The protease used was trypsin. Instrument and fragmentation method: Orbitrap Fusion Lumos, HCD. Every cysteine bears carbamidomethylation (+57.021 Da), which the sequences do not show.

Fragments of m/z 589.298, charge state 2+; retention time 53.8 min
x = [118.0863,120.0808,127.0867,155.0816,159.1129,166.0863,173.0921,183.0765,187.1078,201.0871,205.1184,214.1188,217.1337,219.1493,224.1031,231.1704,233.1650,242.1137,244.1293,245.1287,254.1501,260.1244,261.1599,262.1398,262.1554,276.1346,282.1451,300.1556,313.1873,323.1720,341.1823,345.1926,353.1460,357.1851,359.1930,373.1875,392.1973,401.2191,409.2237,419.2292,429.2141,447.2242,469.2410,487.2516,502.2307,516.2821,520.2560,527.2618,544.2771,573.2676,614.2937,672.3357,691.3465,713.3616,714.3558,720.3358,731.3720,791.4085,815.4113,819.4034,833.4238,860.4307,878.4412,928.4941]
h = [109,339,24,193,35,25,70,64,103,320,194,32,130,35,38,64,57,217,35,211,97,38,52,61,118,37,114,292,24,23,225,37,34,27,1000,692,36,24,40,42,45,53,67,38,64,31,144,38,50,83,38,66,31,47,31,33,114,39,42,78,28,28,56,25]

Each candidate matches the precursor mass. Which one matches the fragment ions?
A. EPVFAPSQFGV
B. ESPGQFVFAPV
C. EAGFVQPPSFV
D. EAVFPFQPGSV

Option D: EAVFPFQPGSV.

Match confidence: secure
Fragment annotation: 118.0863 is y1; 205.1184 is y2; 262.1398 is y3; 359.1930 is y4; 487.2516 is y5; 731.3720 is y7; 878.4412 is y8; 201.0871 is b2; 300.1556 is b3; 447.2242 is b4; 544.2771 is b5; 691.3465 is b6; 819.4034 is b7; 187.1078 is y2-H2O; 244.1293 is y3-H2O; 341.1823 is y4-H2O; 469.2410 is y5-H2O; 713.3616 is y7-H2O; 860.4307 is y8-H2O; 183.0765 is b2-H2O; 282.1451 is b3-H2O; 429.2141 is b4-H2O; 173.0921 is a2; 419.2292 is a4; 516.2821 is a5; 791.4085 is a7; 127.0867 is int. PG-CO; 155.0816 is int. PG; 217.1337 is int. FP-CO; 224.1031 is int. PGS-H2O; 242.1137 is int. PGS; 245.1287 is int. FP; 276.1346 is int. FQ; 373.1875 is int. PFQ; 392.1973 is int. FPF; 520.2560 is int. FPFQ; 527.2618 is int. PFQPG; 614.2937 is int. PFQPGS; 120.0808 is imm. F